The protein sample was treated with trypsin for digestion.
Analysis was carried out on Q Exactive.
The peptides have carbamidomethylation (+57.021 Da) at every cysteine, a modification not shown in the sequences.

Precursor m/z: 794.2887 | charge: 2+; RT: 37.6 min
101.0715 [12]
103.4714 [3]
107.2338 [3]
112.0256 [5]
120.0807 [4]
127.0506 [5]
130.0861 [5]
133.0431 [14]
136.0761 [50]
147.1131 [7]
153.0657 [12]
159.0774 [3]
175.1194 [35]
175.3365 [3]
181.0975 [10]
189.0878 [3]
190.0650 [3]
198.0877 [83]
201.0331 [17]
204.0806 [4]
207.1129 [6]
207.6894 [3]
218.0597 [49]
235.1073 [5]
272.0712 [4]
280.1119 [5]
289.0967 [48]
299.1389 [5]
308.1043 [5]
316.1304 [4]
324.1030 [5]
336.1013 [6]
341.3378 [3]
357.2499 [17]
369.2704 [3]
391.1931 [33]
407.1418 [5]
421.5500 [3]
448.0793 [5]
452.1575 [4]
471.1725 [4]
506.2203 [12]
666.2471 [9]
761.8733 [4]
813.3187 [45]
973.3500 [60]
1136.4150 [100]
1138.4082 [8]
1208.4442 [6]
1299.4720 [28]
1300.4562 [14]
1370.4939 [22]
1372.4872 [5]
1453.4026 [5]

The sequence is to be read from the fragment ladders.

The uncharged mass of the precursor at m/z 794.2887 (2+) is 1586.563 Da.

y-ion series, C-terminus onward, starting at 19.018 (water plus a proton):
y1 175.1194: +156.1016 = R
y3 391.1931: +216.0737 = possibly D + T, or E + S
y4 506.2203: +115.0272 = D
y5 666.2471: +160.0268 = C(+57.02)
y6 813.3187: +147.0716 = F
y7 973.3500: +160.0313 = C(+57.02)
y8 1136.4150: +163.0650 = Y
y9 1299.4720: +163.0570 = Y
From the final y ion to the full peptide (MH+): 288.10 = possibly C(+57.02) + Q

Beginning at a proton (1.007), read the b ions from the N-terminus:
b2 218.0597: +217.0524 = possibly C(+57.02) + G
b3 289.0967: +71.0370 = A
b4 452.1575: +163.0608 = Y

From these steps alone: (217.0524 Da)AYYCFCD(216.0737 Da)R.

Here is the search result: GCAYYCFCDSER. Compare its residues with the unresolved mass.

- GC(cam): calculated 217.052, observed 217.0524
- SE: calculated 216.075, observed 216.0737
Calculated mass 1586.559 Da; observed 1586.563 Da.

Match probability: 0.99
Explained peaks: 175.12 = y1 | 391.19 = y3 | 506.22 = y4 | 666.25 = y5 | 813.32 = y6 | 973.35 = y7 | 1136.42 = y8 | 1299.47 = y9 | 218.06 = b2 | 289.10 = b3 | 452.16 = b4 | 190.07 = a2 | 207.11 = internal AY-CO | 235.11 = internal AY | 280.11 = internal CF-CO | 308.10 = internal CF | 324.10 = internal YC | 471.17 = internal YCF | 120.08 = imm(F) | 133.04 = imm(C(cam)) | 136.08 = imm(Y)